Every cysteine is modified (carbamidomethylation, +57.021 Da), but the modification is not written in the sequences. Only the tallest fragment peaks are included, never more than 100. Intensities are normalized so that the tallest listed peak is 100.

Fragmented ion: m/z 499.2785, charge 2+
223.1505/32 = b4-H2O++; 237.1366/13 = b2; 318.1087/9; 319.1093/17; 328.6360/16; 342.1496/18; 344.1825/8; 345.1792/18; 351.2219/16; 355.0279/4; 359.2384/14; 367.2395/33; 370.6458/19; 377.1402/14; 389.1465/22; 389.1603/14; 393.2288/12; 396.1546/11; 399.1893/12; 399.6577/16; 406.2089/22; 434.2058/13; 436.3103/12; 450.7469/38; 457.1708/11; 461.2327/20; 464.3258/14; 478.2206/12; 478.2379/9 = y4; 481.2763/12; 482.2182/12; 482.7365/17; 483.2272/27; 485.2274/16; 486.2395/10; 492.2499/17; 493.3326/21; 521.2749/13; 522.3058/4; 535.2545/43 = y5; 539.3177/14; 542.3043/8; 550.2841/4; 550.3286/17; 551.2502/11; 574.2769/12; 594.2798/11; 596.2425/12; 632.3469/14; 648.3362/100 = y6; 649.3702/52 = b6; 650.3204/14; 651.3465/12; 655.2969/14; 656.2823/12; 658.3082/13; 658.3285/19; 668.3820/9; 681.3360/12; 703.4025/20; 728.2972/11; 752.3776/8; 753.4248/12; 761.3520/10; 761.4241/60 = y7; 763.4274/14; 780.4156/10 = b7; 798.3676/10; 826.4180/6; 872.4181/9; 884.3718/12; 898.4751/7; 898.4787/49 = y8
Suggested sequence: VHILGEMAK
How sure: secure
Modified residues: none | Chemical formula: C44H76N12O12S | Precursor mass error: -0.2 ppm | Explained intensity: 29% | Cleavages seen: 7 of 8 | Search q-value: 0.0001 | Protein's organism: Brucella abortus | Precursor neutral mass: 996.542 Da

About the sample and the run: The sample under study is from Brucella abortus. Recorded for this sample: material: cell lysate; extract: Strep-tag affinity pull-down of MpcA (MagStrep XT beads). The protease used was trypsin. The measurements were made on timsTOF Pro.